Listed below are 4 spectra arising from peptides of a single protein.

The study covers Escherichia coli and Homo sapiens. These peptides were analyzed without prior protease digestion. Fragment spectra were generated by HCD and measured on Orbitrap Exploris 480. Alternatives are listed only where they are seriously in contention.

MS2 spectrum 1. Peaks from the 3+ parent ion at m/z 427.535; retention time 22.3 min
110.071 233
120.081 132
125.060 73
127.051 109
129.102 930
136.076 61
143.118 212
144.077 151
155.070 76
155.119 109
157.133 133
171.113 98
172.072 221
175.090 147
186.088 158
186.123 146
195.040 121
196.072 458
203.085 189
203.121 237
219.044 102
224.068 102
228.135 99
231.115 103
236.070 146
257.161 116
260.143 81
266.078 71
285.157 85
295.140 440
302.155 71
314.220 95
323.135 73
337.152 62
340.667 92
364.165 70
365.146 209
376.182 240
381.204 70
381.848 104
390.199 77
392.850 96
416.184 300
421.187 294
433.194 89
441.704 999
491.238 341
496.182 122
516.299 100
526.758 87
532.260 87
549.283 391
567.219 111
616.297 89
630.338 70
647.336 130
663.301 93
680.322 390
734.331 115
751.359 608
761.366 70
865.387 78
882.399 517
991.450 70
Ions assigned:
m/z 236.070: y2+ +NC
m/z 364.165: y3+ +K
m/z 421.187: y4+ +G
m/z 549.283: y5+ +K
m/z 680.322: y6+ +M
m/z 340.667: y6++
m/z 751.359: y7+ +A
m/z 376.182: y7++
m/z 882.399: y8+ +M
m/z 441.704: y8++
m/z 491.238: y9++ +V
m/z 526.758: y10++ +A
m/z 172.072: b2+ +NG
m/z 219.044: y2-NH3+
m/z 532.260: y5-NH3+
m/z 663.301: y6-NH3+
m/z 734.331: y7-NH3+
m/z 433.194: y8-NH3++
m/z 144.077: a2+
m/z 143.118: internal-AV-CO
m/z 171.113: internal-AV
m/z 175.090: internal-MA-CO
m/z 186.088: internal-GGA
m/z 186.123: internal-KG
m/z 203.085: internal-MA
m/z 203.121: internal-VM-CO
m/z 228.135: internal-GAV
m/z 231.115: internal-VM
m/z 260.143: internal-MK
m/z 285.157: internal-GGAV
m/z 302.155: internal-AVM
m/z 314.220: internal-KGK
Likeliest peptide: NGGAVMAMKGKNC
Estimated probability: 99%

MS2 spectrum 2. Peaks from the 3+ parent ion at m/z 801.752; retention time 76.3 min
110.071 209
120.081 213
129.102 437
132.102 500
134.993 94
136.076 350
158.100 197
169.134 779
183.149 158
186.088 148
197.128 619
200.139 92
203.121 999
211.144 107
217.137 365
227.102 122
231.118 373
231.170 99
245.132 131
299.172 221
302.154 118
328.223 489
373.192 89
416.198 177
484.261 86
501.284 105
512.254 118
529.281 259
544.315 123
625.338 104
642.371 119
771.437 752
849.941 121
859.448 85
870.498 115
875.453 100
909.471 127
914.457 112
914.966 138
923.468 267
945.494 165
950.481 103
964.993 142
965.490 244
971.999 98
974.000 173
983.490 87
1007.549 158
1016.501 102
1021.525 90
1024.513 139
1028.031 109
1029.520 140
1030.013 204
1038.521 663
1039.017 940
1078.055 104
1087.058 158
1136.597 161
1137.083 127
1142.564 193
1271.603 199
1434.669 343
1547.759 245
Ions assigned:
m/z 132.102: y1+ +I
m/z 231.170: y2+ +V
m/z 328.223: y3+ +P
m/z 1038.521: y9+
m/z 231.118: b2+ +MV
m/z 302.154: b3+ +A
m/z 416.198: b4+ +N
m/z 529.281: b5+ +L
m/z 642.371: b6+ +L
m/z 923.468: b15++
m/z 974.000: b16++ +T
m/z 1087.058: b18++ +EP
m/z 1136.597: b19++ +V
m/z 512.254: b5-NH3+
m/z 625.338: b6-NH3+
m/z 914.457: b15-H2O++
m/z 914.966: b15-NH3++
m/z 964.993: b16-H2O++
m/z 965.490: b16-NH3++
m/z 1029.520: b17-H2O++
m/z 1030.013: b17-NH3++
m/z 1078.055: b18-H2O++
m/z 203.121: a2+
m/z 501.284: a5+
m/z 169.134: internal-PV-CO
m/z 186.088: internal-AN
m/z 197.128: internal-PV
m/z 227.102: internal-EP
m/z 299.172: internal-ANL
m/z 120.081: F immonium
m/z 136.076: Y immonium
Likeliest peptide: MVANLLYEKRFGPYYTEPVI
Estimated probability: 99%

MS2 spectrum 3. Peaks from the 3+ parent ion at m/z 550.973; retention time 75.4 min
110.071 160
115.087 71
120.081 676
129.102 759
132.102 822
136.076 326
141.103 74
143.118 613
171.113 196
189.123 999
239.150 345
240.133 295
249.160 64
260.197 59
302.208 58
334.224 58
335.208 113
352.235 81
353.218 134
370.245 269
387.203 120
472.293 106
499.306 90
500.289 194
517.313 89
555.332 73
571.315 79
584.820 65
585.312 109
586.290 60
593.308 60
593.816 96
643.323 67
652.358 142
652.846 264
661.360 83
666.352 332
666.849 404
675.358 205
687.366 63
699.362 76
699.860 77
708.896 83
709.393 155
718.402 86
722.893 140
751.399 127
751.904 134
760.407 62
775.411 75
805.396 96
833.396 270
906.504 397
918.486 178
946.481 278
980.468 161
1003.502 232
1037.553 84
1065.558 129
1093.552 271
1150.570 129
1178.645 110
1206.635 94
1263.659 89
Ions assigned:
m/z 132.102: y1+ +L
m/z 189.123: y2+ +G
m/z 302.208: y3+ +I
m/z 906.504: y8+
m/z 1037.553: y9+ +M
m/z 370.245: b3+ +QKI
m/z 517.313: b4+ +F
m/z 675.358: b11++
m/z 760.407: b13++ +IG
m/z 171.113: y2-H2O+
m/z 1263.659: y11-H2O+
m/z 239.150: b2-H2O+
m/z 240.133: b2-NH3+
m/z 120.081: b2-H2O++
m/z 352.235: b3-H2O+
m/z 353.218: b3-NH3+
m/z 499.306: b4-H2O+
m/z 500.289: b4-NH3+
m/z 584.820: b10-H2O++
m/z 585.312: b10-NH3++
m/z 666.352: b11-H2O++
m/z 722.893: b12-H2O++
m/z 751.399: b13-H2O++
m/z 136.076: Y immonium
m/z 666.849: b11-H2O++ isotope
m/z 751.904: b13-H2O++ isotope
Likeliest peptide: QKIFPMGDRLYIGL
Estimated probability: 99%

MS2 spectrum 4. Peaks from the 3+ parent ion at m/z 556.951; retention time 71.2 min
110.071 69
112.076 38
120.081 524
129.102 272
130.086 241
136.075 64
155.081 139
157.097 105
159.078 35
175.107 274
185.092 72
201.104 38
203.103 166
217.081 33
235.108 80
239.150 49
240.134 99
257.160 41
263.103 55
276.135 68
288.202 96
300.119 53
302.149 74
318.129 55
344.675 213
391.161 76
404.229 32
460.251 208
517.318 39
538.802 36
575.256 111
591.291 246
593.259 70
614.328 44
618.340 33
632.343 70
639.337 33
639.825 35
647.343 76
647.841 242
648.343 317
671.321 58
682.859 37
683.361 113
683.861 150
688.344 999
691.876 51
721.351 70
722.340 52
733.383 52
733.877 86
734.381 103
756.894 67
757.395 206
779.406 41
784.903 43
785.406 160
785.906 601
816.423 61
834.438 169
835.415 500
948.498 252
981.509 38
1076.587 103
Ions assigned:
m/z 288.202: y2+ +RL
m/z 460.251: y4+ +GD
m/z 591.291: y5+ +M
m/z 688.344: y6+ +P
m/z 344.675: y6++
m/z 835.415: y7+ +F
m/z 948.498: y8+ +I
m/z 1076.587: y9+ +K
m/z 538.802: y9++
m/z 733.877: y12++ +DFQ
m/z 203.103: b2+ +TT
m/z 318.129: b3+ +D
m/z 593.259: b5+ +FQ
m/z 721.351: b6+ +K
m/z 834.438: b7+ +I
m/z 981.509: b8+ +F
m/z 671.321: y6-NH3+
m/z 185.092: b2-H2O+
m/z 300.119: b3-H2O+
m/z 816.423: b7-H2O+
m/z 175.107: a2+
m/z 217.081: internal-TD
m/z 235.108: internal-DF-CO
m/z 257.160: internal-QK
m/z 263.103: internal-DF
m/z 276.135: internal-FQ
m/z 391.161: internal-DFQ
m/z 404.229: internal-FQK
m/z 120.081: F immonium
m/z 734.381: y12++ isotope
Likeliest peptide: TTDFQKIFPMGDRL
Estimated probability: 99%

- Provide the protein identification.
  Proteasome subunit beta type-3 (PSMB3, P49720, Homo sapiens).

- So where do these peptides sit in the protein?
  NGGAVMAMKGKNC (7-19), TTDFQKIFPMGDRL (36-49), QKIFPMGDRLYIGL (40-53), MVANLLYEKRFGPYYTEPVI (90-109).

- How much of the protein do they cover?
  51 of 205 residues covered (25%).